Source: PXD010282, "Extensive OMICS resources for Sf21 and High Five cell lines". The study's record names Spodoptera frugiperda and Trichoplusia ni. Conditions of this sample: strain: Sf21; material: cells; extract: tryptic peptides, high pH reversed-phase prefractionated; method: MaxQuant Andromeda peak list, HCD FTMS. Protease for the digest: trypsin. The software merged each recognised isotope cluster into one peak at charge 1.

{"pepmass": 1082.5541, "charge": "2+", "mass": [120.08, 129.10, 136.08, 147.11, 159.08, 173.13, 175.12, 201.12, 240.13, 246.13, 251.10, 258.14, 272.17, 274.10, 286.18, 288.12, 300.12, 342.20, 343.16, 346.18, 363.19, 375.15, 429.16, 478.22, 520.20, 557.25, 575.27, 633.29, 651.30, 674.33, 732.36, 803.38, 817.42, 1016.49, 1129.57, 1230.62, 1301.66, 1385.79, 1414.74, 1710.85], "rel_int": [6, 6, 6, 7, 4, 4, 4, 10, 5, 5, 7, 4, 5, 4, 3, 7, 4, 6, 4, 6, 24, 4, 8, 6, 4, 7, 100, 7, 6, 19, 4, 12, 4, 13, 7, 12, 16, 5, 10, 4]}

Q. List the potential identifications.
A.
1) VTGESYLLATLNVEVPDSEK (prob. 0.99)

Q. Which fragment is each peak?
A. 129.10 (y1-18); 136.08 (immonium Y); 147.11 (y1); 159.08 (int TG); 173.13 (a2); 201.12 (b2); 240.13 (b3-18); 251.10 (int SY); 258.14 (b3); 274.10 (int GES); 286.18 (int LAT); 288.12 (int TGE); 300.12 (int PDS); 343.16 (int NVE); 363.19 (y3); 375.15 (int TGES); 429.16 (int PDSE); 478.22 (y4); 557.25 (y5-18); 575.27 (y5); 674.33 (y6); 732.36 (b7-18); 803.38 (y7); 1016.49 (y9); 1129.57 (y10); 1230.62 (y11); 1301.66 (y12); 1414.74 (y13)